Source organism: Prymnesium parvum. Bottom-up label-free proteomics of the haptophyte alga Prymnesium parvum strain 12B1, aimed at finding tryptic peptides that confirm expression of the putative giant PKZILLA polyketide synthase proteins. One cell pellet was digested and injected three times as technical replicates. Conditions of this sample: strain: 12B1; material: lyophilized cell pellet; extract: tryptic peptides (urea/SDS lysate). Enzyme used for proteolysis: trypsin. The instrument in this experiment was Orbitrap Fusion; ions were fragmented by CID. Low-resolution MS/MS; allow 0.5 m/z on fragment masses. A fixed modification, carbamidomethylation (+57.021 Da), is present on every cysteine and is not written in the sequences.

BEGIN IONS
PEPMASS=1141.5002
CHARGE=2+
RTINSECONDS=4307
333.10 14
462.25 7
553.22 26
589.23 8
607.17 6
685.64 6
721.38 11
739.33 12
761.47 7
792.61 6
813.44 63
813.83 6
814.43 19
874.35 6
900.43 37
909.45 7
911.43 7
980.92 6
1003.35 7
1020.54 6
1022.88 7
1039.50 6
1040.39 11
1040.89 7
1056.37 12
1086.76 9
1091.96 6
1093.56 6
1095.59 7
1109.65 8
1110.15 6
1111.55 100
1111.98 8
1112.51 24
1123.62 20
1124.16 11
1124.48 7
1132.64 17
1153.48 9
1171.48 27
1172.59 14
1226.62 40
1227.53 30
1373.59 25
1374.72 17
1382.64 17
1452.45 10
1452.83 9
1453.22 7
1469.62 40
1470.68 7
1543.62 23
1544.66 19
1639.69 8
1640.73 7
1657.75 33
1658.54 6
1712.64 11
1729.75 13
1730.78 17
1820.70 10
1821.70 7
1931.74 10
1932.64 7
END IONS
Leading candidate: TTTSAYNGLM(ox)DPNSPYGYGTR (0.99)
Chemical formula: C97H144N26O36S
Calculated mass: 2280.9957 Da
Share of listed intensity explained: 74%
Bonds covered: 11 of 20
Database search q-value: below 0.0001
Species: Prymnesium parvum
Observed mass: 2280.986 Da
Ions assigned: 333.10 y3 | 462.25 b5 | 553.22 y5 | 607.17 b6-H2O | 721.38 b7-H2O | 739.33 b7 | 813.44 y7 | 900.43 y8 | 909.45 b9 | 980.92 y18-H2O++ | 1039.50 b10-NH3 | 1040.39 y19++ | 1056.37 b10 | 1093.56 y10-H2O | 1111.55 y10 | 1132.64 parent-H2O++ | 1153.48 b11-H2O | 1171.48 b11 | 1172.59 b11 13C | 1226.62 y11 | 1227.53 y11 13C | 1373.59 y12 | 1374.72 y12 13C | 1382.64 b13 | 1469.62 b14 | 1470.68 b14 13C | 1543.62 y14 | 1544.66 y14 13C | 1639.69 y15-H2O | 1657.75 y15 | 1712.64 b16-NH3 | 1729.75 b16 | 1820.70 y16 | 1821.70 y16 13C | 1931.74 b18-H2O | 1932.64 b18-H2O 13C